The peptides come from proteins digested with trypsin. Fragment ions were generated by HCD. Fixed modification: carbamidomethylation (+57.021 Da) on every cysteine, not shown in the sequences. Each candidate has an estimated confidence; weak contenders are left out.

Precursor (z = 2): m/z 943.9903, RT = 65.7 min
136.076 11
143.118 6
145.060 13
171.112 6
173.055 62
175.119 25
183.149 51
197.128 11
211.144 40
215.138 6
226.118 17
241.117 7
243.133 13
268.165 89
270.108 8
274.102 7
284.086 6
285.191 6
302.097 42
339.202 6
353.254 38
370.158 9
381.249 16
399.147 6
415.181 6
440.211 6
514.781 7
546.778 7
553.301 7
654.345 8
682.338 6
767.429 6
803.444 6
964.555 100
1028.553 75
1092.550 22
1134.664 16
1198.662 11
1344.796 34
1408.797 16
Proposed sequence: GDELPLGIPQLM(ox)M(ox)ALTR
Probability: 90%
Competing matches: none in contention
Mods: oxidation on M12 and oxidation on M13 | Error: +1.0 ppm | Bonds covered: 6 of 16 | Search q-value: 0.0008 | Order not shown by the fragments: G1-D2, P5-G7, P9-T16
Identified fragments:
a2+ 145.060
b2+ 173.055
y1+ 175.119
int. PLG 268.165
a3+ 274.102
b3-H2O+ 284.086
b3+ 302.097
int. IPQ 339.202
int. LPLG 381.249
b4+ 415.181
y9-CH4SO++ 514.781
y9++ 546.778
a7+ 654.345
b7+ 682.338
y7-CH4SO+ 803.444
y9-CH4SO+ 1028.553
y9+ 1092.550
y11-CH4SO+ 1198.662
y13-CH4SO+ 1408.797